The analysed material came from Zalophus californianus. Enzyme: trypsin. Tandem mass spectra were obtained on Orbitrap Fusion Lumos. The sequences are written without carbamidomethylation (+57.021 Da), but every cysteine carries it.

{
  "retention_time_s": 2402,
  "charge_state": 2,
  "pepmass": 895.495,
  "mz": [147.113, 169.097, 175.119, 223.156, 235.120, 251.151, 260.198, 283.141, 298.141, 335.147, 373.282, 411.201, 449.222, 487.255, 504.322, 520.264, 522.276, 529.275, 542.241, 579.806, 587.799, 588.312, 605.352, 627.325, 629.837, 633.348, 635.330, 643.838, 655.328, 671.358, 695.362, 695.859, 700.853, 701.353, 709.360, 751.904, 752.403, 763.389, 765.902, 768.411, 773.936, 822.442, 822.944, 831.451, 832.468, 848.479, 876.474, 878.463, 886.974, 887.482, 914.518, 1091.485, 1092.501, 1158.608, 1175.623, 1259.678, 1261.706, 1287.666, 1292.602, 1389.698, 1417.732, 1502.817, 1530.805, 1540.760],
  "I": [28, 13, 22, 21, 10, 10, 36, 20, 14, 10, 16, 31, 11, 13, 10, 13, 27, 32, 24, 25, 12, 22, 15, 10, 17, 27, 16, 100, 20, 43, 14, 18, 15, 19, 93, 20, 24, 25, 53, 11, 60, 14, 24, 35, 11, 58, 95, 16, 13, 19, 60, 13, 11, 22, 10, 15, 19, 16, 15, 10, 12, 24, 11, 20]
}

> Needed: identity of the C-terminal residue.
Lysine, i.e. K.

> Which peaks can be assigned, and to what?
147.113 → y1
260.198 → y2
373.282 → y3
504.322 → y4
914.518 → y8
1261.706 → y11
773.936 → y13(2+)
831.451 → y14(2+)
529.275 → b4
763.389 → b6
876.474 → b7
1158.608 → b10
579.806 → b10(2+)
643.838 → b11(2+)
709.360 → b12(2+)
1530.805 → b13
765.902 → b13(2+)
822.442 → b14(2+)
822.944 → y14-NH3(2+)
635.330 → b11-NH3(2+)
700.853 → b12-NH3(2+)
848.479 → a7
886.974 → p-NH3(2+)
223.156 → int HL-CO
235.120 → int PH
251.151 → int HL
283.141 → int PGQ
411.201 → int PGQQ
520.264 → int ERPH
542.241 → int PGQQM
655.328 → int PGQQMI
701.353 → b12-NH3(2+)+i
887.482 → p-NH3(2+)+i

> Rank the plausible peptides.
1. KDERPHLPGQQMILK, probability 99%